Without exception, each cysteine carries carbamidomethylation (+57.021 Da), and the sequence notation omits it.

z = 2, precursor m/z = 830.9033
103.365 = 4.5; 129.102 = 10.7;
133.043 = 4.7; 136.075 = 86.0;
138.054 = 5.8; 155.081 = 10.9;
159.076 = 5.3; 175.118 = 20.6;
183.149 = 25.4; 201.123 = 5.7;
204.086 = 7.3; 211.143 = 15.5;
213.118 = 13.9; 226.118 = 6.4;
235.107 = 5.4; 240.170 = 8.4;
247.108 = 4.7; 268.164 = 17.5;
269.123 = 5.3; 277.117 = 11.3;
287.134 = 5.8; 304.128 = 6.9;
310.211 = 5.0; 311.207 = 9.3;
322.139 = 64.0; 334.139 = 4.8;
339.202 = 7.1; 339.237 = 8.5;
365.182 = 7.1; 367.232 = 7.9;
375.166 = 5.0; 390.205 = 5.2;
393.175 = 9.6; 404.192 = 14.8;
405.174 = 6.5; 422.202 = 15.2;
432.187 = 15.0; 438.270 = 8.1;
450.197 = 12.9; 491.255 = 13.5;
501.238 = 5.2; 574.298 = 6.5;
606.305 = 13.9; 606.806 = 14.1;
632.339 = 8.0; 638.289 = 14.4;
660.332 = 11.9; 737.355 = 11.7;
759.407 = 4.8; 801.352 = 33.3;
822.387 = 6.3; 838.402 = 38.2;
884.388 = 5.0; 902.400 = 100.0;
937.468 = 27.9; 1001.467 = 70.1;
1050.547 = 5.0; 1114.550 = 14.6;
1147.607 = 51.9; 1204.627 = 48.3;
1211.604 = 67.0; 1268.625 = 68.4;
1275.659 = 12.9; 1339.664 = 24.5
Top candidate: TGYAGPIVTYM[+15.9949]TSQR
Estimated confidence: 0.99
Modified residues: oxidation on M11 | Calculated mass: 1659.7927 Da | Explained intensity: 88% | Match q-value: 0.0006 | Species: Stylophora pistillata | Observed mass: 1659.792 Da
Labelled peaks: y1 +R 175.118 | y3 +SQ 390.205 | y4 +T 491.255 | y5 +M[+15.9949] 638.289 | y6 +Y 801.352 | y7 +T 902.400 | y8 +V 1001.467 | y8++ 501.238 | y9 +I 1114.550 | y10 +P 1211.604 | y10++ 606.305 | y11 +G 1268.625 | y12 +A 1339.664 | b2 +TG 159.076 | b3 +Y 322.139 | b4 +A 393.175 | b5 +G 450.197 | b7 +PI 660.332 | b8 +V 759.407 | y6-CH4SO 737.355 | y7-CH4SO 838.402 | y7-H2O 884.388 | y8-CH4SO 937.468 | y9-CH4SO 1050.547 | y10-CH4SO 1147.607 | y11-CH4SO 1204.627 | y12-CH4SO 1275.659 | b3-H2O 304.128 | b4-H2O 375.166 | b5-H2O 432.187 | a4 365.182 | a5 422.202 | a7 632.339 | p-NH3++ 822.387 | internal GP 155.081 | internal PI-CO 183.149 | internal VT 201.123 | internal PI 211.143 | internal AGP 226.118 | internal YA 235.107 | internal GPI 268.164 | internal PIV 310.211 | internal AGPI 339.202 | internal GPIV 367.232 | imm(Y) 136.075 | y10++ M+1 606.806

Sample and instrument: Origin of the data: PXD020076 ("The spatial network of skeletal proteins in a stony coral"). Taxon: Stylophora pistillata. Experimental condition: material: skeleton (cleaned skeletal powder); treatment: BS3 cross-linking; extract: EDTA-insoluble skeletal organic matrix. The protein sample was treated with trypsin for digestion. Which instrument? Q Exactive HF.